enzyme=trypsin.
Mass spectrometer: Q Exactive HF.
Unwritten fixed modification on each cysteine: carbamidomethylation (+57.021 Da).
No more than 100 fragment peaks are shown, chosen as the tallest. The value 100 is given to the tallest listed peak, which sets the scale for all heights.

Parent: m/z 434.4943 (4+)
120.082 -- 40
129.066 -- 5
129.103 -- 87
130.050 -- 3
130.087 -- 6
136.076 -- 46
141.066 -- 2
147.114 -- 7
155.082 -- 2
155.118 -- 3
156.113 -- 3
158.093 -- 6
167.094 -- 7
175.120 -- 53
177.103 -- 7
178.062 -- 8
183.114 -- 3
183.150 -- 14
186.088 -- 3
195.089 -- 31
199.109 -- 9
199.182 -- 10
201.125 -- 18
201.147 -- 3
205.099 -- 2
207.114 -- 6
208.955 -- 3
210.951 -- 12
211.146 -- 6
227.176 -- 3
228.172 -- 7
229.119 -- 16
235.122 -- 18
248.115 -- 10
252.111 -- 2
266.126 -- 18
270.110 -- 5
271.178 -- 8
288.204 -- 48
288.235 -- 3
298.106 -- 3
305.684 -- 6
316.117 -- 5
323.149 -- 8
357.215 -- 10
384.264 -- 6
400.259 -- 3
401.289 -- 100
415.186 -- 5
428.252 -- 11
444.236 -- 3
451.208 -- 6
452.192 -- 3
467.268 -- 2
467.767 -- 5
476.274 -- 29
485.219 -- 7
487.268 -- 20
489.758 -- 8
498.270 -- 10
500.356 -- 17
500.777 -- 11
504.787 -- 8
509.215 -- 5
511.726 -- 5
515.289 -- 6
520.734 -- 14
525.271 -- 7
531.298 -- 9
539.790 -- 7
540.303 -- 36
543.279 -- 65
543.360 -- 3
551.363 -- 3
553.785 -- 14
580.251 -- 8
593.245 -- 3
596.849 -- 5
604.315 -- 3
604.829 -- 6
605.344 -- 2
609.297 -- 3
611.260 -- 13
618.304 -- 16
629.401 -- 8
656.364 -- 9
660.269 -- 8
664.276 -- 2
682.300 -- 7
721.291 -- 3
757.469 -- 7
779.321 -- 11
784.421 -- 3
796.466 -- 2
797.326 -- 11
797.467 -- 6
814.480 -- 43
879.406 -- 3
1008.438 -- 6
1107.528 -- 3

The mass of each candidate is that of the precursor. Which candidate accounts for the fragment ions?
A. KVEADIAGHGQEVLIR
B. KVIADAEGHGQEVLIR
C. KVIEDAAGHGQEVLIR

Which one? A, KVEADIAGHGQEVLIR. b and y ions matched: 20 for A, 16 for B and 17 for C.

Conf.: 99%
Fragment annotation: 129.066: internal AG, 158.093: y1-NH3, 167.094: internal GH-CO, 175.120: y1, 186.088: internal GQ, 195.089: internal GH, 199.182: internal LI-CO, 201.125: internal VE-CO, 201.147: y3^2+, 211.146: b2-NH3, 227.176: internal LI, 228.172: b2, 229.119: internal VE, 252.111: internal GHG, 266.126: internal AGH, 271.178: y2-NH3, 288.204: y2, 298.106: internal EAD-H2O, 316.117: internal EAD, 323.149: internal HGQ, 357.215: b3, 384.264: y3-NH3, 400.259: a4, 401.289: y3, 415.186: internal VEAD, 428.252: b4, 452.192: internal HGQE, 467.268: y8-H2O^2+, 476.274: y8^2+, 489.758: b10^2+, 500.356: y4, 504.787: y9^2+, 525.271: b5-H2O, 531.298: y10-H2O^2+, 540.303: y10^2+, 543.279: b5, 553.785: b11^2+, 596.849: y11^2+, 609.297: b12-H2O^2+, 618.304: b12^2+, 629.401: y5, 656.364: b6, 784.421: b8, 796.466: y7-H2O, 814.480: y7